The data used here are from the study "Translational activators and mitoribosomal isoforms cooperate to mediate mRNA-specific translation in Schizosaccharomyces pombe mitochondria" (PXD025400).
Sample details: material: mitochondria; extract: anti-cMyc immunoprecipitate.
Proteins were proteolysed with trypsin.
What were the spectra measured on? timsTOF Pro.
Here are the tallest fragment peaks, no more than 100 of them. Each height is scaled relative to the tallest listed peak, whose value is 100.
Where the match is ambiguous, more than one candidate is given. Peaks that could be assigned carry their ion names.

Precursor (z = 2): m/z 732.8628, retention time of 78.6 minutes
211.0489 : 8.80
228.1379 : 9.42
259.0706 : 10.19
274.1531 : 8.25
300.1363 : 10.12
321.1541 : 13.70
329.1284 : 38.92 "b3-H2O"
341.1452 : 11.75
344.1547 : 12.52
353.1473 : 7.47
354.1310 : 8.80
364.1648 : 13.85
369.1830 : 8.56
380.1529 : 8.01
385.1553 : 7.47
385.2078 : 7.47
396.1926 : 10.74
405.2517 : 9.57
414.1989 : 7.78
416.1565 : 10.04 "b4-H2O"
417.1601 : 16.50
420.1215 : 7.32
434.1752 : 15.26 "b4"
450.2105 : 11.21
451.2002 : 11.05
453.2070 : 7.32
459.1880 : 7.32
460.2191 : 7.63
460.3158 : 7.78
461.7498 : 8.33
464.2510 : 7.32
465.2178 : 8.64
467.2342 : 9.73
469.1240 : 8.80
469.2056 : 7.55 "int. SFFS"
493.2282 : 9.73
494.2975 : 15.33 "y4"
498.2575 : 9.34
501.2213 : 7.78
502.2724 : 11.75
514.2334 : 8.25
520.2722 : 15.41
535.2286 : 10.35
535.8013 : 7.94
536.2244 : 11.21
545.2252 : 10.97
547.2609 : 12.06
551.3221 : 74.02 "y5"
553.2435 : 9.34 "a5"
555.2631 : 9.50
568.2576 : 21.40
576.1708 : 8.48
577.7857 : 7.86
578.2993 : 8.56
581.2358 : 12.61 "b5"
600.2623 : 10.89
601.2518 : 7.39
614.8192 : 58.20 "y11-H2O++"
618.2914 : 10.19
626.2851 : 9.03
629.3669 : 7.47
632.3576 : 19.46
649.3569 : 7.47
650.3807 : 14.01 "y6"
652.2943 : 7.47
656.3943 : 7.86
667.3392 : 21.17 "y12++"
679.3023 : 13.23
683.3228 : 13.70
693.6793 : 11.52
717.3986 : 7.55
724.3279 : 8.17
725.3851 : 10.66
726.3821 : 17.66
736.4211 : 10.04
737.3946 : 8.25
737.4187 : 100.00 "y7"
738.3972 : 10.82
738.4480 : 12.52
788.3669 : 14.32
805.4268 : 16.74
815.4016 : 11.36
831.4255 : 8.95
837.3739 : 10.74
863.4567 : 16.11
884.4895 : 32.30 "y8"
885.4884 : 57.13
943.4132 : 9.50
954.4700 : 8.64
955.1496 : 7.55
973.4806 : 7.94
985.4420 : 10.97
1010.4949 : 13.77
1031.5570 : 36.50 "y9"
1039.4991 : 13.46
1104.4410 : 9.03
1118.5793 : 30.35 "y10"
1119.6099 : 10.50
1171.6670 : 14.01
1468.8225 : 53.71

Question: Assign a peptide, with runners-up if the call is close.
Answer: MSQSFFSVGYIAK [99%]

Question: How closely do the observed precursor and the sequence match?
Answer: The theoretical value, m/z 732.8632, yields a relative error of -0.6 ppm.

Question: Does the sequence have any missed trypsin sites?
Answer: There are none.

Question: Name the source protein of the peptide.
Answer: Uncharacterized protein C691.05c (pi030, O13621), residues 403 to 415.

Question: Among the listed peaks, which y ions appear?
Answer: y4, y5, y6, y7, y8, y9, y10 and y12.